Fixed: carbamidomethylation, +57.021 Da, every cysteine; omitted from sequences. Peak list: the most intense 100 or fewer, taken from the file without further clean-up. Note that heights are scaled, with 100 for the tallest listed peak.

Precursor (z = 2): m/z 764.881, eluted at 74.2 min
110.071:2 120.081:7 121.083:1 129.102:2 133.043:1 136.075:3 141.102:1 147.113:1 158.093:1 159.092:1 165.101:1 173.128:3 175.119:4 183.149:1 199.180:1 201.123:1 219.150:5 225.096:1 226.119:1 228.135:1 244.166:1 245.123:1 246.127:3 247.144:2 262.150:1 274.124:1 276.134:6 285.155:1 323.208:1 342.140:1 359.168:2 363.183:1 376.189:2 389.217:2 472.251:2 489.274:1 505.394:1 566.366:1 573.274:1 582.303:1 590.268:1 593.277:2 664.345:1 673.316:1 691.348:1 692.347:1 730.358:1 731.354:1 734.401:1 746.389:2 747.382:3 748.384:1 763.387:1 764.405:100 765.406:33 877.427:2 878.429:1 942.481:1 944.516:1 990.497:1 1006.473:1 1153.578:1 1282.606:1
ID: FVEYLNAVTESEK [99%]
Molecular formula: C69H105N15O24; Monoisotopic mass: 1527.7457 Da; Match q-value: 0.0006; Precursor neutral mass: 1527.747 Da; Stretches of unproven order: N6-A7, T9-E10, S11-E12
Marked peaks:
120.081: imm F
121.083: imm F isotope
129.102: y1-H2O
136.075: imm Y
147.113: y1
219.150: a2
247.144: b2
285.155: int(NAV)
363.183: y3
376.189: b3
593.277: y5
691.348: y12++
692.347: y6
877.427: y8
878.429: y8 isotope
990.497: y9
1153.578: y10
1282.606: y11

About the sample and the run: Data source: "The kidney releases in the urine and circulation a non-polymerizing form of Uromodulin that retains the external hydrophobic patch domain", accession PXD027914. The sample was taken from Homo sapiens. The sample: material: urine; method: Orbitrap Exploris 480, FAIMS 3 compensation voltages, 180 min gradient. The sample was digested using trypsin. Acquired with HCD fragmentation.